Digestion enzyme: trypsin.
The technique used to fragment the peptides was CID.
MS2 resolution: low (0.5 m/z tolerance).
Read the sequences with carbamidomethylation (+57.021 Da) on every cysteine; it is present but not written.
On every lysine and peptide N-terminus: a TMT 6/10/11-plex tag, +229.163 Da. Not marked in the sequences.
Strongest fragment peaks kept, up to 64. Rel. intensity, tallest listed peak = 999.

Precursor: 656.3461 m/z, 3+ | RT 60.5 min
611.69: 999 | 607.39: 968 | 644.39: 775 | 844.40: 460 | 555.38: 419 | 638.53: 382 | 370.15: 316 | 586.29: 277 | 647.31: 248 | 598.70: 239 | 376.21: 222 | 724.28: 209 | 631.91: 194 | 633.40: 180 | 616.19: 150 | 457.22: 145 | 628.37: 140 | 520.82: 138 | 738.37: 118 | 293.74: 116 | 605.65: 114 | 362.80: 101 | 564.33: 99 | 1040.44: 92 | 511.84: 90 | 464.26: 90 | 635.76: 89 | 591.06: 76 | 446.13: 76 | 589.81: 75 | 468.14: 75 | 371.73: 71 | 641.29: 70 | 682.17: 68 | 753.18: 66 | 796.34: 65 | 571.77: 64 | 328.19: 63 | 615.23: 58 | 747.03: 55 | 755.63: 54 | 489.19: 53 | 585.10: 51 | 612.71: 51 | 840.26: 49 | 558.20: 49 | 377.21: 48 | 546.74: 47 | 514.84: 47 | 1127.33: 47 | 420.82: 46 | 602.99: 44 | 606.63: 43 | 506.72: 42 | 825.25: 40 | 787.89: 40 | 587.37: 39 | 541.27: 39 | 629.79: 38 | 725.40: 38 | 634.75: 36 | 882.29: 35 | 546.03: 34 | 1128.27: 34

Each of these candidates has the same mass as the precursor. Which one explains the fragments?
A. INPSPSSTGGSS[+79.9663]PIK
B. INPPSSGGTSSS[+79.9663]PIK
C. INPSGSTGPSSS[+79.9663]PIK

Pick B, INPPSSGGTSSS[+79.9663]PIK. b and y ions that find a matching peak: 16 for A, 18 for B and 16 for C.

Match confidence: almost certain, 98%
Fragment annotation: 293.74 [y(3)²⁺]; 328.19 [y(4)-H3PO4²⁺]; 371.73 [y(5)-H3PO4²⁺]; 376.21 [y(1)]; 457.22 [b(2)]; 464.26 [y(6)²⁺]; 511.84 [b(9)-H2O²⁺]; 514.84 [y(7)²⁺]; 520.82 [b(9)²⁺]; 555.38 [b(10)-H2O²⁺]; 564.33 [b(10)²⁺]; 571.77 [y(9)²⁺]; 586.29 [y(3)]; 587.37 [y(3) M+1]; 598.70 [b(11)-H2O²⁺]; 615.23 [y(10)²⁺]; 633.40 [b(4)-H2O]; 738.37 [b(5)]; 796.34 [b(14)²⁺]; 1040.44 [b(9)]